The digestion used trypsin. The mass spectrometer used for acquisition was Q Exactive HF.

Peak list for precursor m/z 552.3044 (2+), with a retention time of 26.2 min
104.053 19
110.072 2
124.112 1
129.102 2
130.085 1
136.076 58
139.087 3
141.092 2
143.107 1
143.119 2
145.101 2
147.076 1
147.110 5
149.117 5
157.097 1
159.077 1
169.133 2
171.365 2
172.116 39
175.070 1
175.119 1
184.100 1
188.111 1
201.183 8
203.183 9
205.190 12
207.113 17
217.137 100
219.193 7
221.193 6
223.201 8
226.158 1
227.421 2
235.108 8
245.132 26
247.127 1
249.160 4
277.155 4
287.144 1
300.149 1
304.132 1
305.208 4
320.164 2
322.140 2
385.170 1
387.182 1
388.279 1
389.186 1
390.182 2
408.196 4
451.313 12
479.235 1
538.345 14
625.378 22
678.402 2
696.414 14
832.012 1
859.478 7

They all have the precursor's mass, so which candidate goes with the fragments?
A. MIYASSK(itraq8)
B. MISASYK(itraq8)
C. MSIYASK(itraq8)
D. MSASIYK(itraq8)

Which one? A, MIYASSK(itraq8).

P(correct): 0.95
Peak assignments: y1 = 451.313; y2 = 538.345; y3 = 625.378; y4 = 696.414; y5 = 859.478; b2 = 245.132; b3 = 408.196; b4 = 479.235; y4-18 = 678.402; b3-18 = 390.182; a2 = 217.137; internal SS-28 = 147.076; internal AS = 159.077; internal SS = 175.070; internal YA-28 = 207.113; internal YA = 235.108; internal IY-28 = 249.160; internal IY = 277.155; internal YAS = 322.140; Imm-M = 104.053; Imm-Y = 136.076; tag ion = 305.208